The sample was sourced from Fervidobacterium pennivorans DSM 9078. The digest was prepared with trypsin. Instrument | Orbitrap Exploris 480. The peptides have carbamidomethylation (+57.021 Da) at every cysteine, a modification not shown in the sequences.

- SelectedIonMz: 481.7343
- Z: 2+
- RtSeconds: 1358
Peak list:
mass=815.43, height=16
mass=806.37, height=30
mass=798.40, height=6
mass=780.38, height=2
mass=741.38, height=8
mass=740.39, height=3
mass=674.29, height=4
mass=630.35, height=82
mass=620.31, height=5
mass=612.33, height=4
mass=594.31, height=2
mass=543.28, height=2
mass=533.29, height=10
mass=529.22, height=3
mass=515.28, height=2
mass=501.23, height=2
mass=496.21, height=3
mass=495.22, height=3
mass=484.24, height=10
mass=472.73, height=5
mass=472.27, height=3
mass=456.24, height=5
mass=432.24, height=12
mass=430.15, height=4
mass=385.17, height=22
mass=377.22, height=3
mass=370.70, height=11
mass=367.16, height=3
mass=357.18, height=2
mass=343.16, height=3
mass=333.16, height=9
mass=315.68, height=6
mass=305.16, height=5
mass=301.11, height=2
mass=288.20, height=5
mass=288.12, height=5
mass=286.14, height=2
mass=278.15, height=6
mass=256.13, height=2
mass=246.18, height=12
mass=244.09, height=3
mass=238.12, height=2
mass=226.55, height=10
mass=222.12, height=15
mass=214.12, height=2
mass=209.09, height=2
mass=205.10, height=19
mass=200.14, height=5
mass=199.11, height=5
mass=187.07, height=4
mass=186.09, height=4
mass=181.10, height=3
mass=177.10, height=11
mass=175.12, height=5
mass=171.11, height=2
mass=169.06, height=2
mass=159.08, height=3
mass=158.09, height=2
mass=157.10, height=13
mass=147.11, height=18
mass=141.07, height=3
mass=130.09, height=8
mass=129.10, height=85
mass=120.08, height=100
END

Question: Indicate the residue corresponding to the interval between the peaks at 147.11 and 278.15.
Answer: That is a gap of 131.04, so it matches methionine (M) (residue mass 131.04).

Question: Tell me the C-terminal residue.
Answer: It is lysine (K).

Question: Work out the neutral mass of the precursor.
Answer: That works out to 961.454 Da: (m/z − 1.00728) × 2.

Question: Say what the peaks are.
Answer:
147.11	y1 +K
278.15	y2 +M
377.22	y3 +V
620.31	y5 +NE
806.37	y7 +GE
157.10	b2 +GV
214.12	b3 +G
343.16	b4 +E
130.09	y1-17
129.10	a2
472.73	precursor-18^2
286.14	VGE internal
301.11	GEN internal
430.15	GENE internal

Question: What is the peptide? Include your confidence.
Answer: GVGENEVMK
Match probability: 0.99